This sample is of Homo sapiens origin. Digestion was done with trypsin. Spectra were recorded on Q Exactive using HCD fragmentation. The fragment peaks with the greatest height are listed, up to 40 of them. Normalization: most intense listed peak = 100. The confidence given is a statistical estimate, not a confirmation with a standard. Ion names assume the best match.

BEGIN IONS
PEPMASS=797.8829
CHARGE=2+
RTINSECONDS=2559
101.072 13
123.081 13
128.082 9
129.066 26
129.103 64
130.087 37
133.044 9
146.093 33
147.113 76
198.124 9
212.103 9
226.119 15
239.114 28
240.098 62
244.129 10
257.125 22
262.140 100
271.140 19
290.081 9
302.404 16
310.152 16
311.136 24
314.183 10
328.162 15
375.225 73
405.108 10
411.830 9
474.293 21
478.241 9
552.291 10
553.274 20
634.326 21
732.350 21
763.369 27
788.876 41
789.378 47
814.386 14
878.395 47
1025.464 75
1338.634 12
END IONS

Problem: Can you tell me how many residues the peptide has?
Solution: 12 residues long.

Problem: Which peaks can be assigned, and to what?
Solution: 147.11 [y(1)], 262.14 [y(2)], 375.23 [y(3)], 474.29 [y(4)], 634.33 [y(5)], 763.37 [y(6)], 878.40 [y(7)], 1025.46 [y(8)], 1338.63 [y(10)], 257.13 [b(2)], 328.16 [b(3)], 129.10 [y(1)-H2O], 130.09 [y(1)-NH3], 244.13 [y(2)-H2O], 239.11 [b(2)-H2O], 240.10 [b(2)-NH3], 310.15 [b(3)-H2O], 311.14 [b(3)-NH3], 552.29 [b(4)-H2O], 553.27 [b(4)-NH3], 814.39 [b(6)-H2O], 101.07 [a(1)], 788.88 [p-H2O++], 290.08 [int. EC(cam)], 314.18 [int. AK(gg)], 405.11 [int. DEC(cam)], 133.04 [C(cam) immonium], 789.38 [p-H2O++ iso1]

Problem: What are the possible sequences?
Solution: QQAK(gg)FDEC(cam)VLDK - 0.99

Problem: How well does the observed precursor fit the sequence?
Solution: The m/z calculates to 797.8801, so the error is +3.5 ppm.